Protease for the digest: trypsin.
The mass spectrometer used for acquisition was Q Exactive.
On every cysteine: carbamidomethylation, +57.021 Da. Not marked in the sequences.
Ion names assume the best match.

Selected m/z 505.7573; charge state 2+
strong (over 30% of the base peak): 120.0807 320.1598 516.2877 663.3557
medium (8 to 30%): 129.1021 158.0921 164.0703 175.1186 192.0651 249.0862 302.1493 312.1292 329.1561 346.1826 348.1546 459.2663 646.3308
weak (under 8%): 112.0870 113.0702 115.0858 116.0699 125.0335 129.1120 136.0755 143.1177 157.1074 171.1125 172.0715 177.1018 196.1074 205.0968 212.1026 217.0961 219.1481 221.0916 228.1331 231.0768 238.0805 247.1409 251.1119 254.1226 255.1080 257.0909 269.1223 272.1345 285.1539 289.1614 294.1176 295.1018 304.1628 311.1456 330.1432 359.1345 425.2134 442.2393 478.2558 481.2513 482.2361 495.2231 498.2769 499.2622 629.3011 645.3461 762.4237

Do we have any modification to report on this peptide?
Yes, formylation on the N-terminus.

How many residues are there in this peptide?
It contains 9 residues.

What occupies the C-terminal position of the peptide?
Arginine, written R.

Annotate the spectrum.
175.12: y1; 289.16: y2; 346.18: y3; 459.27: y4; 516.29: y5; 663.36: y6; 762.42: y7; 192.07: b1; 249.09: b2; 348.15: b3; 495.22: b4; 157.11: y1-H2O; 158.09: y1-NH3; 272.13: y2-NH3; 329.16: y3-NH3; 442.24: y4-NH3; 499.26: y5-NH3; 646.33: y6-NH3; 231.08: b2-H2O; 330.14: b3-H2O; 164.07: a1; 221.09: a2; 320.16: a3; 143.12: internal GL-CO; 171.11: internal GL; 172.07: internal GN; 177.10: internal FG-CO; 205.10: internal FG; 228.13: internal GLG; 285.15: internal LGN; 304.16: internal GVF; 112.09: imm. R-NH3; 120.08: imm. F; 129.11: imm. R; 136.08: imm. Y

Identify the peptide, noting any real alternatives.
  [Formyl]-YGVFGLGNR | 90%

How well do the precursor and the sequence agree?
Calculation gives m/z 505.7563, hence an error of +1.9 ppm.

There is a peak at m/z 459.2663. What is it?
m/z 459.2663 is due to y4, that is, the last 4 residues (LGNR), charge 1+.

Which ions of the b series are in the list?
b1, b2, b3 and b4.

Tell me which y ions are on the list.
y1, y2, y3, y4, y5, y6 and y7.